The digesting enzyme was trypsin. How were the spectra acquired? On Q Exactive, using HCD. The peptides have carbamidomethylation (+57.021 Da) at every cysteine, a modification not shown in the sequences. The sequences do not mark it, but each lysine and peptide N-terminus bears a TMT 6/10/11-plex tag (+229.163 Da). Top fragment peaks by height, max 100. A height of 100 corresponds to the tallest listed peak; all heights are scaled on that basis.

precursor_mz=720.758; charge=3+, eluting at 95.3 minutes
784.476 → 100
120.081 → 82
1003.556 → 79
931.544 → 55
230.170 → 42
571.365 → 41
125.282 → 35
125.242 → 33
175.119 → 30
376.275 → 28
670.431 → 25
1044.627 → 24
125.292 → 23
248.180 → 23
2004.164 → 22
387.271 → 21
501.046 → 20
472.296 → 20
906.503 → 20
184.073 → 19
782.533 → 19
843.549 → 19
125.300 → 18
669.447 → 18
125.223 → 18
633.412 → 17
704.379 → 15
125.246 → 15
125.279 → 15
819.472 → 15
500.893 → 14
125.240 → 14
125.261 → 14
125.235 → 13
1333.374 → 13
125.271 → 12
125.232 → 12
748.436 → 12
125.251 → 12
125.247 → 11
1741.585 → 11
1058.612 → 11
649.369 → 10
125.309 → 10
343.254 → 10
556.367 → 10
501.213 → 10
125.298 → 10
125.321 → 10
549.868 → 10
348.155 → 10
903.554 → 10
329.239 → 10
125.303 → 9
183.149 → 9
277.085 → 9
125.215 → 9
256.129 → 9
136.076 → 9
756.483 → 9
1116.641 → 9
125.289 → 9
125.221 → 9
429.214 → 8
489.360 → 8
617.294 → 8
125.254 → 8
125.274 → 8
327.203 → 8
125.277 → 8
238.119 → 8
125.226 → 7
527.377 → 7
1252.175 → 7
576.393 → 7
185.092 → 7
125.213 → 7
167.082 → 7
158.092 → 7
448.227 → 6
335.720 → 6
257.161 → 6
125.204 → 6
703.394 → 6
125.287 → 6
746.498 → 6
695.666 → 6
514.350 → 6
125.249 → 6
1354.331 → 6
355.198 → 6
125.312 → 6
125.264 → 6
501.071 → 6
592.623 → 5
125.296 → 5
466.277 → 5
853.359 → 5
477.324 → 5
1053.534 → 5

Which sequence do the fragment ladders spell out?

The precursor at m/z 720.758 with charge 3+ has a neutral mass of 2159.252 Da.

Series: y; read from: C-terminus; start: water plus a proton (19.018):
y1 175.119: +156.101 = R
y3 387.271: +212.152 = a gap consistent with L/I + V
y5 649.369: +262.098 = a gap consistent with D + F, or M + M
y6 748.436: +99.067 = V
y7 819.472: +71.036 = A
y8 906.503: +87.031 = S
y9 1003.556: +97.053 = P
y10 1116.641: +113.085 = L/I
Last y ion to whole peptide (MH+): 1043.62 = an unread stretch

Reading from the N-terminal end, the b series starts at a proton (1.007):
b1 343.254: +342.247 = L/I with the terminal +229.16
b2 472.296: +129.042 = E
b3 571.365: +99.069 = V
b4 670.431: +99.066 = V
b5 784.476: +114.045 = N
b6 931.544: +147.068 = F
b7 1044.627: +113.083 = L/I

Reading, N- to C-terminus: LEVVNFLLPSAV[gap 262.098][gap 212.152]R (unresolved stretches are given as masses). L = Leu or Ile.

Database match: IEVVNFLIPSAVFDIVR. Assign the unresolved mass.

262.098 Da is FD, whose residues add up to 262.095.
212.152 Da is IV, whose residues add up to 212.152.
Calculated mass 2159.256 Da; observed 2159.252 Da.

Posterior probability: 99%
Assignments: imm(F) (120.081); y_1-NH3 (158.092); y_1 (175.119); cleaved tag (230.170); internal PSA-H2O (238.119); internal PSA (256.129); y_2-NH3 (257.161); b_1 (343.254); internal PSAV (355.198); y_3 (387.271); b_2 (472.296); b_3 (571.365); internal PSAVFD (617.294); y_5 (649.369); b_4 (670.431); y_6 (748.436); a_5 (756.483); b_5 (784.476); y_7 (819.472); a_6 (903.554); y_8 (906.503); b_6 (931.544); y_9 (1003.556); b_7 (1044.627); y_10 (1116.641)